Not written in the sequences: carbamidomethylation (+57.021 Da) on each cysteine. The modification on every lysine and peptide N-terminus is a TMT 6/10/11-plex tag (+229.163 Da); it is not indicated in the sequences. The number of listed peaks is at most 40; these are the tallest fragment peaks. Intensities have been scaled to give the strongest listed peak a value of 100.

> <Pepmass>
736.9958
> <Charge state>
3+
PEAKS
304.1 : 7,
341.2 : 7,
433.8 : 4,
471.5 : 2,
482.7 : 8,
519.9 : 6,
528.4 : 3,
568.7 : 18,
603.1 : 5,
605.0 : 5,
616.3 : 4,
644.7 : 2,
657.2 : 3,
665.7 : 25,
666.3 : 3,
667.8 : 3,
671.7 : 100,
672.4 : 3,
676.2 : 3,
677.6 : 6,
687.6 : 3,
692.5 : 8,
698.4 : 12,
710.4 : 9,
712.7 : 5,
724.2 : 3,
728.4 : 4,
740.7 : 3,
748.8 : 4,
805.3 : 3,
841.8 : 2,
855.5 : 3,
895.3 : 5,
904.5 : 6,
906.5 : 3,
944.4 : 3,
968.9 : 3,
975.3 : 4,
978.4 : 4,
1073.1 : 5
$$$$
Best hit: RLS(ph)LGQGDS(ph)TEAATEER
Match confidence: 0.95
Modifications: phosphorylation on S3 and phosphorylation on S9
Elemental formula: C80[13C]4H144N25[15N]O39P2
Theoretical neutral mass: 2207.9664 Da
Precursor mass error: -0.4 ppm
Backbone bonds with an ion: 6 of 16
From protein: Protein FAM83H (FAM83H, Q6ZRV2)
Species: Homo sapiens
Neutral mass: 2207.966 Da
Order not shown by the fragments: R1-L2, S3-D8, S9-T10, A13-E15, E16-R17
Matched peaks: 304.1 (y2), 341.2 (b4-H3PO4²⁺), 433.8 (b6-H3PO4²⁺), 519.9 (b8-H3PO4²⁺), 568.7 (b8²⁺), 603.1 (b9-H3PO4²⁺), 605.0 (y5), 676.2 (y6), 805.3 (y7), 855.5 (y15²⁺), 904.5 (b15-H3PO4²⁺), 968.9 (b16-H3PO4²⁺), 975.3 (y9-H3PO4), 1073.1 (y9)

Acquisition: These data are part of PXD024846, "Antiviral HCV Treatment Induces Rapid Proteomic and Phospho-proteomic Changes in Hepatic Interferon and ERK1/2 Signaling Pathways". Species sampled: Homo sapiens. Lysates reduced, alkylated, methanol/chloroform precipitated, LysC/trypsin digested, TMT10plex labelled, pooled; Fe-NTA phosphopeptide enrichment; nanoLC C18 Orbitrap, SPS-MS3 (HCD) and a second HCD-MS2 ion-trap analysis. Sample details: material: liver biopsy; clinical group: chronic hepatitis C virus infection; treatment: before and after direct-acting antiviral therapy mixed in TMT plex. Mass spectrometer: Orbitrap Fusion. MS2 resolution: low (0.5 m/z tolerance).